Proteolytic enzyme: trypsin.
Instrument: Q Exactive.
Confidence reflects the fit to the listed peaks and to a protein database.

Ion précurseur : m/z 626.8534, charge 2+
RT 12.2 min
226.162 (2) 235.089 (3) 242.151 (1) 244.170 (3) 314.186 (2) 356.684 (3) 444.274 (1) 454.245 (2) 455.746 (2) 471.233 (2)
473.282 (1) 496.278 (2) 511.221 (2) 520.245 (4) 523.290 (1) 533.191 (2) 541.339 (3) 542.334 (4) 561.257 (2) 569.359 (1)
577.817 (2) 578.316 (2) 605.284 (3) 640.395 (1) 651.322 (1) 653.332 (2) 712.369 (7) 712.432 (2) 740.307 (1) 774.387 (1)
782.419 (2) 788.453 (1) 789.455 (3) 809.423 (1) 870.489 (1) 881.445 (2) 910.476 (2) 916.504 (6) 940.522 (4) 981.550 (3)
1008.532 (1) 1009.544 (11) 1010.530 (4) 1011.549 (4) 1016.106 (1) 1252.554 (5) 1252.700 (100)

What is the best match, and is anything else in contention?
LQAAGRDPTVPK (prob. 99%)

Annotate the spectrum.
b2 at 242.151, y2 at 244.170, b7 2+ at 356.684, y4 at 444.274, b9 2+ at 455.746, b10-H2O 2+ at 496.278, y5 at 541.339, b7 at 712.369, b8 at 809.423, b9 at 910.476, y9 at 940.522, a10 at 981.550, b10 at 1009.544, y10 at 1011.549, prec at 1252.700